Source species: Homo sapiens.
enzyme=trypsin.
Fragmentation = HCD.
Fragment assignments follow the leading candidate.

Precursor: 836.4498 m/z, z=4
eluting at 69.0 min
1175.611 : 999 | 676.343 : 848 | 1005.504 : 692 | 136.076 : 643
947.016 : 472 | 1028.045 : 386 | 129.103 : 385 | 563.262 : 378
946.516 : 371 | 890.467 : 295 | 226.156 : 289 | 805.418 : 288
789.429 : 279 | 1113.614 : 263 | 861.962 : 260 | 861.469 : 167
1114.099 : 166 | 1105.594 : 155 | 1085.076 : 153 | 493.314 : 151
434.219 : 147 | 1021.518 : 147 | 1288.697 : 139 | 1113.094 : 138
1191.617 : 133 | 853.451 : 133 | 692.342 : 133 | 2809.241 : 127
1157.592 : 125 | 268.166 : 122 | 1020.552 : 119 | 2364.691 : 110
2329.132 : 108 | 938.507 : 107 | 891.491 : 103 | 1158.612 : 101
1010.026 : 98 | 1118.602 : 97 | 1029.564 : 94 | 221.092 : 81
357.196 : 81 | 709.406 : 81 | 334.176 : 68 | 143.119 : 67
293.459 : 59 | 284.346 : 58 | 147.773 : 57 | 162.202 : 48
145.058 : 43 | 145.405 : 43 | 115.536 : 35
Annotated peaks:
434.219: y3+ +QMR
563.262: y4+ +E
676.343: y5+ +I
789.429: y6+ +I
1005.504: y8+ +DT
1118.602: y9+ +I
1175.611: y10+ +G
1288.697: y11+ +I
226.156: b2+ +PK
493.314: b5+ +PAV
861.469: b16++
946.516: b18++ +LG
1028.045: b19++ +Y
1113.094: b21++ +IG
1157.592: y10-H2O+
221.092: internal-GY
268.166: internal-PAV
334.176: internal-LGY
357.196: internal-KPM
136.076: imm Y
947.016: b18++ isotope
Candidate: PKPAVPM[+15.9949]KPMSINSNLLGYIGIDTIIEQMR
Estimated probability: 0.45
Lower-ranked matches: PKPAVPMKPM[+15.9949]SINSNLLGYIGIDTIIEQMR (0.45)
Localization is not certain.
Source protein: Neuronal-specific septin-3 (SEPTIN3, Q9UH03); Neutral mass: 3341.770 Da